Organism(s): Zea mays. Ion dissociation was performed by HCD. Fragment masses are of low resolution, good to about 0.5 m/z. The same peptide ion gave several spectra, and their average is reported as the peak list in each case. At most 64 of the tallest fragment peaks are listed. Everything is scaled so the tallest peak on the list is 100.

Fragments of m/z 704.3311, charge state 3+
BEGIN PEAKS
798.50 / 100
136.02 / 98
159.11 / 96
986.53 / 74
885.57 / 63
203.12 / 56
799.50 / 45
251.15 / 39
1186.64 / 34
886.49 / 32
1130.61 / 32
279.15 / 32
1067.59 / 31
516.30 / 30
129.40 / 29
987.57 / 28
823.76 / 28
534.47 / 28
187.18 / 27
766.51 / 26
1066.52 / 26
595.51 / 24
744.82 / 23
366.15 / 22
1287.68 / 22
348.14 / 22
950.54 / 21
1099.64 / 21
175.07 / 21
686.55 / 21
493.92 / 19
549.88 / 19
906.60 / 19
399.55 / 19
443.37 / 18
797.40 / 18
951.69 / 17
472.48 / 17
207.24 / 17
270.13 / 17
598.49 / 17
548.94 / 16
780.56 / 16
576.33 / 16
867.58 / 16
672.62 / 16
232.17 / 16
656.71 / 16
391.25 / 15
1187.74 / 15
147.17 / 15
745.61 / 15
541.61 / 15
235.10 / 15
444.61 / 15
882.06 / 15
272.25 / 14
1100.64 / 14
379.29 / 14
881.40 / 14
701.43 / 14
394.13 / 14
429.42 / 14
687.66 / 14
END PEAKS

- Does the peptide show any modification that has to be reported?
  No, none.

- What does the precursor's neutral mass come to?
  Multiplying (m/z − 1.00728) by 3 gives a neutral mass of 2109.971 Da.

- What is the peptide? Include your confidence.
  SVYDSAGGSTSLTSPGQHFGR, probability 0.99

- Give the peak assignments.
  y7 or b17++ at 798.50 | immonium Y at 136.02 | a2 at 159.11 | y9 at 986.53 | y8 at 885.57 | y11 at 1186.64 | y8 13C at 886.49 | y4 at 516.30 | y9 13C at 987.57 | b2 at 187.18 | y15++ at 744.82 | y12 at 1287.68 | y10 at 1099.64 | y1 at 175.07 | y9++ at 493.92 | y8++ at 443.37 | y16++ at 780.56 | y2 at 232.17 | y11 13C at 1187.74 | y10 13C at 1100.64 | y3 at 379.29 | y18++ at 881.40 | y6 at 701.43